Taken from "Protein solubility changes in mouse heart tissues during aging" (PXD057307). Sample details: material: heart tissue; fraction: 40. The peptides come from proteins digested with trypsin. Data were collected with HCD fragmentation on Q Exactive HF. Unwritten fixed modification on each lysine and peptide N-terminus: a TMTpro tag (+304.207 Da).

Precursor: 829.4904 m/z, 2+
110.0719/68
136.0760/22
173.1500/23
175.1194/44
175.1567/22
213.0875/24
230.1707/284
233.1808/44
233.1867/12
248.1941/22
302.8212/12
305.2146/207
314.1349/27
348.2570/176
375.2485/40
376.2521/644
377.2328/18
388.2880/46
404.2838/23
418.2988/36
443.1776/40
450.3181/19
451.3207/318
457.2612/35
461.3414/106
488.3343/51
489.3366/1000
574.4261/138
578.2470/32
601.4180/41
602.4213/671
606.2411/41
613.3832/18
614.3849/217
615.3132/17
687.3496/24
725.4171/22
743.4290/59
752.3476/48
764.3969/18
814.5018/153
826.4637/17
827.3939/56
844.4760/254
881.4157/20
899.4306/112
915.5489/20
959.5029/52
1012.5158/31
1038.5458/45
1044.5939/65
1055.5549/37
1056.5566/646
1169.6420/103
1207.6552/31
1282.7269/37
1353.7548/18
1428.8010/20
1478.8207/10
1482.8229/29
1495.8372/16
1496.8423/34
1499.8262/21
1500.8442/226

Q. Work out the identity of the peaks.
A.
mz,ion
451.3207,y1 +K
614.3849,y2 +Y
743.4290,y3 +E
844.4760,y4 +T
959.5029,y5 +D
1056.5566,y6 +P
1169.6420,y7 +L
1282.7269,y8 +L
376.2521,b1 +A
489.3366,b2 +L
602.4213,b3 +L
814.5018,b5 +PD
915.5489,b6 +T
1044.5939,b7 +E
1207.6552,b8 +Y
725.4171,y3-H2O
826.4637,y4-H2O
1038.5458,y6-H2O
348.2570,a1
461.3414,a2
574.4261,a3
213.0875,internal PD
314.1349,internal PDT
443.1776,internal PDTE
606.2411,internal PDTEY
136.0760,immonium Y
305.2146,cleaved tag

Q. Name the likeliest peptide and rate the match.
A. ALLPDTEYK
Match probability: 99%
Lower-ranked matches: none

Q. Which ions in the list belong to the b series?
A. b1, b2, b3, b5, b6, b7 and b8.

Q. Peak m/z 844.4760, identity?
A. That peak, m/z 844.4760, is y4: the last 4 residues (TEYK), charge 1+.

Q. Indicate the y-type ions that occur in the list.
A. y1, y2, y3, y4, y5, y6, y7 and y8.

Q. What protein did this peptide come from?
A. Collagen alpha-1(XIV) chain (Col14a1, Q80X19), residues 798 to 806.